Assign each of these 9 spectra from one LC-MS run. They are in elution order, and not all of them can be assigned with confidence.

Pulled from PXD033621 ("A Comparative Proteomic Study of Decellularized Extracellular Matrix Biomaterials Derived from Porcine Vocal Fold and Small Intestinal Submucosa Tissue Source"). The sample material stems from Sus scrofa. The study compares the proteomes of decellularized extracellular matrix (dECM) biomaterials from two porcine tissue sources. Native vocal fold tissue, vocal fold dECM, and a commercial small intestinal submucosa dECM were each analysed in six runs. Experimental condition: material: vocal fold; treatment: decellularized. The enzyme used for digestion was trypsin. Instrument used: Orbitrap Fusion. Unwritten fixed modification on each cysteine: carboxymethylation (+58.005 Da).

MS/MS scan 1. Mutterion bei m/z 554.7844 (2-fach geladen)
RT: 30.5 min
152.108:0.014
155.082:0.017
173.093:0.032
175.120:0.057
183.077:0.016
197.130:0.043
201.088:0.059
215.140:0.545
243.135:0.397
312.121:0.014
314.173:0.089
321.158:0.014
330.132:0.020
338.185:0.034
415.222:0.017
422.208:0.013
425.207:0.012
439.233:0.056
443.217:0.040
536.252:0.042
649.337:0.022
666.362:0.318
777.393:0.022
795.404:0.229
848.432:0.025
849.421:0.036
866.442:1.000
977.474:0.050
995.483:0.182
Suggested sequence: LEAEINTYR
Match confidence: 99%
Alternative assignments: -
Backbone bonds with an ion: 7 of 8
Peak identities: [(173.093, "internal EA-CO"), (175.120, "y(1)"), (183.077, "internal EA-H2O"), (201.088, "internal EA"), (215.140, "a(2)"), (243.135, "b(2)"), (312.121, "internal EAE-H2O"), (314.173, "b(3)"), (321.158, "y(2)-NH3"), (330.132, "internal EAE"), (338.185, "y(2)"), (415.222, "a(4)"), (422.208, "y(3)-NH3"), (425.207, "b(4)-H2O"), (439.233, "y(3)"), (443.217, "b(4)"), (536.252, "y(4)-NH3"), (649.337, "y(5)-NH3"), (666.362, "y(5)"), (777.393, "y(6)-H2O"), (795.404, "y(6)"), (848.432, "y(7)-H2O"), (849.421, "y(7)-NH3"), (866.442, "y(7)"), (977.474, "y(8)-H2O"), (995.483, "y(8)")]

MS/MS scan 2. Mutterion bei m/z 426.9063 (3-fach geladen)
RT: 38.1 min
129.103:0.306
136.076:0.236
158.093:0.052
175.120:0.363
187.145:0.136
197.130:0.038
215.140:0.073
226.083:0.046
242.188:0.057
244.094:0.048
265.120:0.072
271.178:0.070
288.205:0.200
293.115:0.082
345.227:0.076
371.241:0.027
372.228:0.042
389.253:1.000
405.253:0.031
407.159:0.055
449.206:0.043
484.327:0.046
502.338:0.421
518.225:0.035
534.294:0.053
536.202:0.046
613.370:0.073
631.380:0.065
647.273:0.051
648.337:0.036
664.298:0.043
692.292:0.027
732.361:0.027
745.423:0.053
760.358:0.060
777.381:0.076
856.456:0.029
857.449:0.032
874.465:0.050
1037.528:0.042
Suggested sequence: LKYENELTLR
Match confidence: 98%
Alternative assignments: -
Backbone bonds with an ion: 8 of 9
Peak identities: [(136.076, "immonium Y"), (158.093, "y(1)-NH3"), (175.120, "y(1)"), (187.145, "internal LT-CO"), (197.130, "internal LT-H2O"), (215.140, "internal LT"), (226.083, "internal EN-H2O"), (242.188, "b(2)"), (244.094, "internal EN"), (265.120, "internal YE-CO"), (271.178, "y(2)-NH3"), (288.205, "y(2)"), (293.115, "internal YE"), (371.241, "y(3)-H2O"), (372.228, "y(3)-NH3"), (389.253, "y(3)"), (405.253, "b(3)"), (407.159, "internal YEN"), (484.327, "y(4)-H2O"), (502.338, "y(4)"), (534.294, "b(4)"), (536.202, "internal YENE"), (613.370, "y(5)-H2O"), (631.380, "y(5)"), (648.337, "b(5)"), (745.423, "y(6)"), (760.358, "b(6)-NH3"), (777.381, "b(6)"), (856.456, "y(7)-H2O"), (874.465, "y(7)"), (1037.528, "y(8)")]

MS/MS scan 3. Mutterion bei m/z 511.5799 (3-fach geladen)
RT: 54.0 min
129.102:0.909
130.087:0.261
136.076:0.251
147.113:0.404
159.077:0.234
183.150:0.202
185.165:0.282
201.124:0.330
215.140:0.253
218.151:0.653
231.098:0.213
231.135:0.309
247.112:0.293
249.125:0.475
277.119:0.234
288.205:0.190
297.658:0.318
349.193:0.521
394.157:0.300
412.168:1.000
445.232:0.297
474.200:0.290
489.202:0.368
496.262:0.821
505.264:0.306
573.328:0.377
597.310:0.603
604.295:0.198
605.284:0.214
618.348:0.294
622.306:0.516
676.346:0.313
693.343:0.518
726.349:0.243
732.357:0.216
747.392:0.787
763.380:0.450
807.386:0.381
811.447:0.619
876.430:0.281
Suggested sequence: CLHPLANETFMAK
Match confidence: 99%
Alternative assignments: -
Backbone bonds with an ion: 9 of 12
Peak identities: [(129.102, "y(1)-H2O"), (130.087, "y(1)-NH3"), (147.113, "y(1)"), (201.124, "y(2)-NH3"), (218.151, "y(2)"), (231.098, "internal ET"), (247.112, "a(2)"), (249.125, "internal TF"), (349.193, "y(3)"), (394.157, "b(3)-H2O"), (412.168, "b(3)"), (496.262, "y(4)"), (597.310, "y(5)"), (604.295, "b(5)-H2O"), (622.306, "b(5)"), (693.343, "b(6)"), (726.349, "y(6)"), (807.386, "b(7)")]

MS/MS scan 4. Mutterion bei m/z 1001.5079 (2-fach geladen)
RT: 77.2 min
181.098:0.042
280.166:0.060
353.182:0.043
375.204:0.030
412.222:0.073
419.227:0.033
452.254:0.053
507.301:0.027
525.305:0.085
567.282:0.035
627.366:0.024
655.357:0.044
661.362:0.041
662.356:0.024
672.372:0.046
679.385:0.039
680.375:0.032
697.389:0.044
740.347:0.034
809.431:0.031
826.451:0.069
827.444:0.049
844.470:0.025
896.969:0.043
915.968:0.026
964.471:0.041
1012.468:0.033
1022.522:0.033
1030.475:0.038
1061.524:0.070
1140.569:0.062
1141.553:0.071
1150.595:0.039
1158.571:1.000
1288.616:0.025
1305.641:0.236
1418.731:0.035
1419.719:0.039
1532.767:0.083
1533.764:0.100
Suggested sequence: ATPTVNLFPPSSEELGTNK
Match confidence: 90%
Alternative assignments: -
Backbone bonds with an ion: 8 of 18
Peak identities: [(353.182, "b(4)-H2O"), (375.204, "internal NLF"), (412.222, "internal PTVN"), (419.227, "y(4)"), (452.254, "b(5)-H2O"), (525.305, "internal PTVNL"), (567.282, "b(6)-NH3"), (661.362, "y(6)"), (679.385, "b(7)-H2O"), (680.375, "b(7)-NH3"), (697.389, "b(7)"), (826.451, "b(8)-H2O"), (827.444, "b(8)-NH3"), (844.470, "b(8)"), (964.471, "y(9)"), (1061.524, "y(10)"), (1140.569, "y(11)-H2O"), (1141.553, "y(11)-NH3"), (1158.571, "y(11)"), (1288.616, "y(12)-NH3"), (1305.641, "y(12)"), (1418.731, "y(13)"), (1532.767, "y(14)"), (1533.764, "y(14) isotope")]

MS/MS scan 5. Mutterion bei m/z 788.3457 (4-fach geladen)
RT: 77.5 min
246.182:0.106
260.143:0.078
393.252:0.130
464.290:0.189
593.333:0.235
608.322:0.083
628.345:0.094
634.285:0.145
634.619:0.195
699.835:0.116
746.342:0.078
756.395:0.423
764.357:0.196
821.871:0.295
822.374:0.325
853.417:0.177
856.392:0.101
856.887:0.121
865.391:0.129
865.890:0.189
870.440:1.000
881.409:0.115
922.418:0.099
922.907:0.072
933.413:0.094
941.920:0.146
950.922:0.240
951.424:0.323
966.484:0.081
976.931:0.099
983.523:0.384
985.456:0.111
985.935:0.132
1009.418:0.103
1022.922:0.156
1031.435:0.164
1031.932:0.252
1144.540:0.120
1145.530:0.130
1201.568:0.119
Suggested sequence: [+42.0106]-MKEEEVEALM[+15.9949]AGQEDSNGCINYEAFVK
Match confidence: 55%
Alternative assignments: [+42.0106]-M[+15.9949]KEEEVEALMAGQEDSNGCINYEAFVK (confidence 35%)
Localization is not certain.
Peak identities for the first candidate: [(246.182, "y(2)"), (393.252, "y(3)"), (464.290, "y(4)"), (593.333, "y(5)"), (756.395, "y(6)"), (853.417, "y(7)-NH3"), (870.440, "y(7)"), (983.523, "y(8)"), (1144.540, "y(9)"), (1201.568, "y(10)")]

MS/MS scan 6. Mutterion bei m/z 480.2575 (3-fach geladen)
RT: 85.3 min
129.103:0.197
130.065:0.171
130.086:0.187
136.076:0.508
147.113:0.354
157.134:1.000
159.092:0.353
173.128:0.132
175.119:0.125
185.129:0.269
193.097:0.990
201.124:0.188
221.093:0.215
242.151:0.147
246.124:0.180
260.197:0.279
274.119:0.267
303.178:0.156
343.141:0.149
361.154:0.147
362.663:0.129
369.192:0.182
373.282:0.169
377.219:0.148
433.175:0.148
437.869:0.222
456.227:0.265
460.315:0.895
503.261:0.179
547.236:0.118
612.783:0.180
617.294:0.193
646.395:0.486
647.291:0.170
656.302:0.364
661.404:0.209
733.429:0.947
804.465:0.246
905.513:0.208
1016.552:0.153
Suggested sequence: ALGYETASWSLIK
Match confidence: 99%
Alternative assignments: -
Backbone bonds with an ion: 10 of 12
Peak identities: [(129.103, "y(1)-H2O"), (130.086, "y(1)-NH3"), (136.076, "immonium Y"), (147.113, "y(1)"), (157.134, "a(2)"), (159.092, "immonium W"), (173.128, "internal SL-CO"), (185.129, "b(2)"), (193.097, "internal GY-CO"), (201.124, "internal SL"), (221.093, "internal GY"), (242.151, "b(3)"), (246.124, "internal SW-CO"), (260.197, "y(2)"), (274.119, "internal SW"), (343.141, "internal SWS-H2O"), (361.154, "internal SWS"), (373.282, "y(3)"), (460.315, "y(4)"), (617.294, "b(6)-H2O"), (646.395, "y(5)"), (733.429, "y(6)"), (804.465, "y(7)"), (905.513, "y(8)"), (1016.552, "y(9)-H2O")]

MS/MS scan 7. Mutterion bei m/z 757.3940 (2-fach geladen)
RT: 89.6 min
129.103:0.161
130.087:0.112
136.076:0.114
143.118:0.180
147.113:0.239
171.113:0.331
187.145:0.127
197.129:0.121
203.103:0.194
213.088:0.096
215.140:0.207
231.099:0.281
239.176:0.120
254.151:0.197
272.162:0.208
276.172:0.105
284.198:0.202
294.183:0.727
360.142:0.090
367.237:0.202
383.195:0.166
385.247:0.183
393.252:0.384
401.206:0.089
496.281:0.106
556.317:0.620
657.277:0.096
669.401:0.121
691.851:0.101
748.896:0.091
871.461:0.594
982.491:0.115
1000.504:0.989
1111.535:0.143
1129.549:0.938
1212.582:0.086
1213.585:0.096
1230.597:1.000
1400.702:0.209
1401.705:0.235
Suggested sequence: LGLTEEDSIYVFK
Match confidence: 99%
Alternative assignments: -
Backbone bonds with an ion: 11 of 12
Peak identities: [(129.103, "y(1)-H2O"), (130.087, "y(1)-NH3"), (136.076, "immonium Y"), (143.118, "a(2)"), (147.113, "y(1)"), (171.113, "b(2)"), (187.145, "internal LT-CO"), (197.129, "internal LT-H2O"), (203.103, "internal TE-CO"), (213.088, "internal TE-H2O"), (215.140, "internal LT"), (231.099, "internal TE"), (254.151, "internal GLT-H2O"), (272.162, "internal GLT"), (276.172, "y(2)-H2O"), (284.198, "b(3)"), (294.183, "y(2)"), (360.142, "internal TEE"), (367.237, "b(4)-H2O"), (385.247, "b(4)"), (393.252, "y(3)"), (401.206, "internal GLTE"), (496.281, "b(5)-H2O"), (556.317, "y(4)"), (669.401, "y(5)"), (691.851, "y(12)-H2O 2+"), (871.461, "y(7)"), (982.491, "y(8)-H2O"), (1000.504, "y(8)"), (1111.535, "y(9)-H2O"), (1129.549, "y(9)"), (1212.582, "y(10)-H2O"), (1213.585, "y(10)-H2O isotope"), (1230.597, "y(10)"), (1400.702, "y(12)"), (1401.705, "y(12) isotope")]

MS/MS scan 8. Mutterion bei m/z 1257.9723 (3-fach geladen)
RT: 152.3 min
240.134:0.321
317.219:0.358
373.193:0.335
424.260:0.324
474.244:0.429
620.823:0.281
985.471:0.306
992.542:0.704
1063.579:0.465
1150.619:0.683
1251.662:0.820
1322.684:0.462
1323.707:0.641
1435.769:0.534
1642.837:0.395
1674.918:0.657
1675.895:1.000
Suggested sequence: MIQTPDADLDVTNIIQAEEPAALATSAFDLNSVLGK
Match confidence: 90%
Alternative assignments: -
Backbone bonds with an ion: 11 of 35
Peak identities: [(240.134, "internal PAA"), (317.219, "y(3)"), (373.193, "b(3)"), (424.260, "internal PAALA"), (474.244, "b(4)"), (985.471, "b(9)"), (992.542, "y(9)"), (1063.579, "y(10)"), (1150.619, "y(11)"), (1251.662, "y(12)"), (1322.684, "y(13)"), (1435.769, "y(14)"), (1674.918, "y(17)")]

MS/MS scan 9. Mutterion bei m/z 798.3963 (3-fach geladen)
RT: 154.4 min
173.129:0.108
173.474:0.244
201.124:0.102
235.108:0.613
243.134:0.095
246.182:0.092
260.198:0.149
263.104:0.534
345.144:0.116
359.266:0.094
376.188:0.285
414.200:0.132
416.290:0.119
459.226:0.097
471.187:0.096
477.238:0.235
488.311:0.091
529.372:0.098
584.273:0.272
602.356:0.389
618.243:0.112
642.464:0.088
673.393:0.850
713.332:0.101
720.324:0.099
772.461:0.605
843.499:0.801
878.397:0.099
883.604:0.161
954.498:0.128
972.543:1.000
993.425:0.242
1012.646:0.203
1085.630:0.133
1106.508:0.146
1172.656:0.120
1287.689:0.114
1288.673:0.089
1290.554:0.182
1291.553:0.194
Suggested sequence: DFLTQDSADLDSIEAVANEVLK
Match confidence: 99%
Alternative assignments: -
Backbone bonds with an ion: 17 of 21
Peak identities: [(173.129, "internal SI-CO"), (201.124, "internal SI"), (235.108, "a(2)"), (243.134, "internal IE"), (260.198, "y(2)"), (263.104, "b(2)"), (345.144, "internal TQD"), (359.266, "y(3)"), (376.188, "b(3)"), (414.200, "internal VANE"), (459.226, "b(4)-H2O"), (477.238, "b(4)"), (488.311, "y(4)"), (602.356, "y(5)"), (673.393, "y(6)"), (720.324, "b(6)"), (772.461, "y(7)"), (843.499, "y(8)"), (878.397, "b(8)"), (972.543, "y(9)"), (993.425, "b(9)"), (1085.630, "y(10)"), (1106.508, "b(10)"), (1172.656, "y(11)"), (1287.689, "y(12)"), (1290.554, "b(12)-H2O"), (1291.553, "b(12)-NH3")]